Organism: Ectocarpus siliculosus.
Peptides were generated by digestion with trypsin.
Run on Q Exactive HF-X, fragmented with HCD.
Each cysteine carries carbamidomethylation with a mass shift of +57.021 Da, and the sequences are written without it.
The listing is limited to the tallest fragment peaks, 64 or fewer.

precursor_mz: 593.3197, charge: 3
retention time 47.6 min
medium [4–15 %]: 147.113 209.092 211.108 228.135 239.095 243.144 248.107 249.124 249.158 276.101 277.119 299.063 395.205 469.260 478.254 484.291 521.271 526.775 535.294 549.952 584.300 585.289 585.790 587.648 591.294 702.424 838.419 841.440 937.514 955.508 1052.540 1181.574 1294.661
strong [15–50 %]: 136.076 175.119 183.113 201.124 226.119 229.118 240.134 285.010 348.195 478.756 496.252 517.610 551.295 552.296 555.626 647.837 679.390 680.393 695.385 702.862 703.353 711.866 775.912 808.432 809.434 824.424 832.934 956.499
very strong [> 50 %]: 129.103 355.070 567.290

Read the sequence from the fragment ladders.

Charge 3+ and m/z 593.3197 put the neutral mass of the precursor at 1776.937 Da.

From a start of water plus a proton (19.018), the y ions read from the C-terminal end:
y1 175.119: +156.101 = R
y3 395.205: +220.086 = tentatively G + Y, order unknown
y4 496.252: +101.047 = T
y5 567.290: +71.038 = A
y6 695.385: +128.095 = K
y7 824.424: +129.039 = E
y8 937.514: +113.090 = L/I
y9 1052.540: +115.026 = D
y10 1181.574: +129.034 = E
y11 1294.661: +113.087 = L/I
MH+ - last y ion: 483.28 = a gap, not read here

The b ladder begins at 1.007 (a proton) and is read from the N-terminus:
b2 228.135: +227.128 = tentatively A + R, or L/I + N, or Q + V, order unknown
b4 484.291: +256.156 = tentatively K + Q, order unknown
b ion 841.440: +357.149 = a gap, not read here

These steps get as far as [227.128 Da][256.156 Da]LEDLEKAT[220.086 Da]R, leaving the gaps open. I and L are not distinguished.

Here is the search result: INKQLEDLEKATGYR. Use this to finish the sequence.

Gap 227.128 -> IN (227.127)
Gap 256.156 -> KQ (256.154)
Gap 220.086 -> GY (220.085)
Peptide mass: 1776.937 Da (calculated).

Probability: 99%
Matched peaks: 567.29 y5; 201.12 int(DL-CO); 703.35 y12-NH3++; 695.39 y6; 775.91 y13++; 647.84 y11++; 824.42 y7; 496.25 y4; 175.12 y1; 555.63 y14+++; 229.12 int(DL); 711.87 y12++; 136.08 immonium Y; 348.20 y6++; 832.93 y14++; 702.86 y12-H2O++; 517.61 y13+++; 469.26 y8++; 228.14 b2; 243.14 int(NK); 591.29 y10++; 395.21 y3; 1294.66 y11; 587.65 precursor-NH3+++; 1181.57 y10; 937.51 y8; 1052.54 y9; 211.11 b2-NH3; 841.44 b7; 526.78 y9++; 484.29 b4